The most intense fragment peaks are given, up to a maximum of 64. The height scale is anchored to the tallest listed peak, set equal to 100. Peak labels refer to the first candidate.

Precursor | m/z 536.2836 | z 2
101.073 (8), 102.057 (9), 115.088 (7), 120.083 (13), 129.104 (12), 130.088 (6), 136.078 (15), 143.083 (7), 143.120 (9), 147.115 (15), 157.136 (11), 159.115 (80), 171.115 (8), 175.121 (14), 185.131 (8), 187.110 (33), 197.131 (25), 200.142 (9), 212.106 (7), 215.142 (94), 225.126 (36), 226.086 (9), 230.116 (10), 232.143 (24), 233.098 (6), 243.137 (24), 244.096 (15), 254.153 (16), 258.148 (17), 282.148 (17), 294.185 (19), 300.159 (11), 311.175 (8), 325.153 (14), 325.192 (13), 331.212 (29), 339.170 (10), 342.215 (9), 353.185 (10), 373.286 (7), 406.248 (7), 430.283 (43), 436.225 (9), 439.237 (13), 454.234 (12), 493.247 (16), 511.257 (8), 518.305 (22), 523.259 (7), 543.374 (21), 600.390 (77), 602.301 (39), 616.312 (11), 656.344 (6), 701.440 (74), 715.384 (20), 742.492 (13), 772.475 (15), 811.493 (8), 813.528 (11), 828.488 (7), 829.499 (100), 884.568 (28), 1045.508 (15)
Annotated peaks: 175.121 [y1 +R]; 439.237 [y3 +TY]; 602.301 [y4 +Y]; 715.384 [y5 +L]; 244.096 [b2 +EN]; 226.086 [b2-H2O]; 339.170 [b3-H2O]; 102.057 [a1]; 136.078 [imm. Y]
Rank 1: ENLLYTYR
Chance of being right: 0.90
Calculated mass: 1070.5397 Da | Precursor mass error: +12.1 ppm | Bond coverage: 5 of 7 | Neutral mass: 1070.553 Da | Order not shown by the fragments: E1-N2, T6-Y7
Looks chimeric with: ELGATGLVVGR, charge 2, m/z 536.32; its peaks: 232.143 [y2]; 243.137 [b2]; 300.159 [b3]; 331.212 [y3]; 430.283 [y4]; 600.390 [y6]; 701.440 [y7]; 772.475 [y8]; 829.499 [y9]

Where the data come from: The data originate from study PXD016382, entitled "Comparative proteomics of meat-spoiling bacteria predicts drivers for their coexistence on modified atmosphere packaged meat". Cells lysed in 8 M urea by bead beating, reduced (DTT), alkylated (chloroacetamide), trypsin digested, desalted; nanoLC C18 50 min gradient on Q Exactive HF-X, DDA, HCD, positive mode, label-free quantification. enzyme=trypsin. Instrument: Q Exactive HF-X (fragmentation by HCD).